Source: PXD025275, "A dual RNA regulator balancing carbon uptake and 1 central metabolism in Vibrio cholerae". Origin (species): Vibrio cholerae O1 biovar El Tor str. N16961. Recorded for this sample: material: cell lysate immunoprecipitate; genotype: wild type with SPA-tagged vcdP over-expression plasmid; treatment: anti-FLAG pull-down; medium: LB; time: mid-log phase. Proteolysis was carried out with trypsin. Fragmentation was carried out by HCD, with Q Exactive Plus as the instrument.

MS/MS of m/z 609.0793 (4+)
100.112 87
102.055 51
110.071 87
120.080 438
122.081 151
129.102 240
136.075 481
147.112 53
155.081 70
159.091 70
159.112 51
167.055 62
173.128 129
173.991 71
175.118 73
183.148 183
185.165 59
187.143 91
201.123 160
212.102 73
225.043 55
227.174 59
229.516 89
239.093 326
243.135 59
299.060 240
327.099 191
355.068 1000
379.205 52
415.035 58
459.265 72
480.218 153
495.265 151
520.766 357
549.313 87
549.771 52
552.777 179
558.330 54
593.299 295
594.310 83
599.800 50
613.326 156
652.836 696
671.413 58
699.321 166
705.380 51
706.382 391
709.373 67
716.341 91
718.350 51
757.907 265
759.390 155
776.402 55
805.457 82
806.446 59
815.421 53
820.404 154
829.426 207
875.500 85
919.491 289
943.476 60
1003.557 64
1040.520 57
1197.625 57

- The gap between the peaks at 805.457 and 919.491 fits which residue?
  The gap comes to 114.034. The residue that fits is asparagine (N), residue mass 114.043.

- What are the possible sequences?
  VEHNILVNPLSIDNVANYRPR (near certain)

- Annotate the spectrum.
  652.836 → y11++
136.075 → Y immonium
706.382 → b6+
593.299 → b5+
919.491 → b8+
757.907 → y13++
552.777 → y9++
201.123 → a2+
759.390 → y6-NH3+
480.218 → b4+
495.265 → y8++
110.071 → H immonium
805.457 → b7+
175.118 → y1+
709.373 → y12++
776.402 → y6+
705.380 → y5+
102.055 → E immonium

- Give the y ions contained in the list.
  y1, y5, y6, y8, y9, y11, y12 and y13.

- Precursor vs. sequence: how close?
  Since the calculated m/z is 609.0804, the error works out to -1.8 ppm.

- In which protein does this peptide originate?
  Signal peptidase I (VC_2462, Q9KPB1), residues 203 to 223.